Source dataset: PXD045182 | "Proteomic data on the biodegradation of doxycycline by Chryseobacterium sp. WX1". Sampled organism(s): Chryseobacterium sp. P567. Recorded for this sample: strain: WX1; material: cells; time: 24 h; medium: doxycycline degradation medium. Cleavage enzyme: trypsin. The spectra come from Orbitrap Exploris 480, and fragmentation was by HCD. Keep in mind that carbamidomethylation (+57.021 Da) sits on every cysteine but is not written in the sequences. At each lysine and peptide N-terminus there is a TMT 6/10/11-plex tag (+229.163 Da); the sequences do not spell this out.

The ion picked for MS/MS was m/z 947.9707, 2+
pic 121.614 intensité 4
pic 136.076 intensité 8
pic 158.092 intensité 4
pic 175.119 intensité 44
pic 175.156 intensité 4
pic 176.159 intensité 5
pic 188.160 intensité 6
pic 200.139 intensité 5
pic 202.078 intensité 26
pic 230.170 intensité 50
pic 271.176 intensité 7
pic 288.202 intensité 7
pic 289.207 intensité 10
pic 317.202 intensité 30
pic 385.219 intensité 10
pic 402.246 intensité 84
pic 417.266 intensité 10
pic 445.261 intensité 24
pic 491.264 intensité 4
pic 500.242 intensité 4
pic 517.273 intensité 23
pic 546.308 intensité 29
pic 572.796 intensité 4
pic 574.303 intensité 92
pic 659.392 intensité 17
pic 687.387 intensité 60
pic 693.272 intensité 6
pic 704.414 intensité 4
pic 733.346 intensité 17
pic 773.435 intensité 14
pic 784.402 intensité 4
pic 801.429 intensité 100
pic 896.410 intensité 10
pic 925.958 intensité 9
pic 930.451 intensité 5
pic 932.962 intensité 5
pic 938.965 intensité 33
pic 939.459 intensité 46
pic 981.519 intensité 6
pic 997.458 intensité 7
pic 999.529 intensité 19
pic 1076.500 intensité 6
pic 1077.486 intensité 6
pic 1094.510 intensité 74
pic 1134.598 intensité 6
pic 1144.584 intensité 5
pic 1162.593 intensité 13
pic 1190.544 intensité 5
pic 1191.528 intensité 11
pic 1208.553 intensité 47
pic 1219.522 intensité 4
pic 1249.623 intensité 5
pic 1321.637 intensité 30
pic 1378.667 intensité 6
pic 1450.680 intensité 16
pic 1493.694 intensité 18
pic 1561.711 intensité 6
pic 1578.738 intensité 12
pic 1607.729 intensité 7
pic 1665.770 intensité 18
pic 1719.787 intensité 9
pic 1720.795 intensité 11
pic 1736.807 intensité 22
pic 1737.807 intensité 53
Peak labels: b5 at 801.43, b3 at 574.30, y3 at 402.25, y9 at 1094.51, b4 at 687.39, tag ion at 230.17, y10 at 1208.55, precursor-NH3^2 at 939.46, y1 at 175.12, precursor-H2O^2 at 938.97, b1 at 317.20, y11 at 1321.64, a3 at 546.31, b2 at 445.26, y4 at 517.27, b7 at 999.53, b11 at 1493.69, y6 at 733.35, a4 at 659.39, y12 at 1450.68, a5 at 773.44, b8 at 1162.59, y13 at 1578.74, y10-NH3 at 1191.53, y7 at 896.41, a1 at 289.21, a2 at 417.27, y3-NH3 at 385.22, immonium Y at 136.08, y8 at 997.46, y2 at 288.20, b12 at 1607.73, y2-NH3 at 271.18, b10 at 1378.67, y9-H2O at 1076.50, b7-H2O at 981.52, y9-NH3 at 1077.49, a8 at 1134.60, internal PTYSED at 693.27, y13-NH3 at 1561.71, b9 at 1249.62, y10-H2O at 1190.54, b8-H2O at 1144.58, y1-NH3 at 158.09, b5-NH3 at 784.40, y4-NH3 at 500.24
Shortlist:
1. SQEINPTYSEDNIR, 99%
PTMs: only the fixed ones
Mass error: -0.1 ppm
Share of listed intensity explained: 84%
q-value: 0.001
Observed mass: 1893.927 Da
Order taken from the database: none